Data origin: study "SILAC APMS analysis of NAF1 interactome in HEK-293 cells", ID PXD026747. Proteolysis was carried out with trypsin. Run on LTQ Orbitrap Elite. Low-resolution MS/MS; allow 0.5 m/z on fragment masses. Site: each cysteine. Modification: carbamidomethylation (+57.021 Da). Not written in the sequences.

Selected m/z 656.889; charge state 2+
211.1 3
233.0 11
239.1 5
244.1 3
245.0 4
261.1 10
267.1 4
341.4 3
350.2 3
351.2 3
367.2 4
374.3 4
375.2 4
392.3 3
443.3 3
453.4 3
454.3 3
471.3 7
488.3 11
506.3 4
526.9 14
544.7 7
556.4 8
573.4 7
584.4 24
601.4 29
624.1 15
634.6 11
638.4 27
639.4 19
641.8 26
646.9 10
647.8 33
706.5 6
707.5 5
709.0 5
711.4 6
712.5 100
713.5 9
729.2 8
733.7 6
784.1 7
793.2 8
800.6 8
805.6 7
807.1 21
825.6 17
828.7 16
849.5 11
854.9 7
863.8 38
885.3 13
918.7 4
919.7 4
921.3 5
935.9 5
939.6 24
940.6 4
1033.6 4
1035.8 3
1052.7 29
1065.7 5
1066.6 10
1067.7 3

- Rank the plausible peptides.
  FILNLPTFSVR(+6.02), almost certain, 99%

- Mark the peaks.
  367.2 y3+, 712.5 y6+, 825.6 y7+, 939.6 y8+, 1052.7 y9+, 526.9 y9++, 261.1 b2+, 374.3 b3+, 488.3 b4+, 601.4 b5+, 1033.6 b9+, 471.3 b4-NH3+, 584.4 b5-NH3+, 647.8 precursor-H2O++, 713.5 y6+ isotope, 940.6 y8+ isotope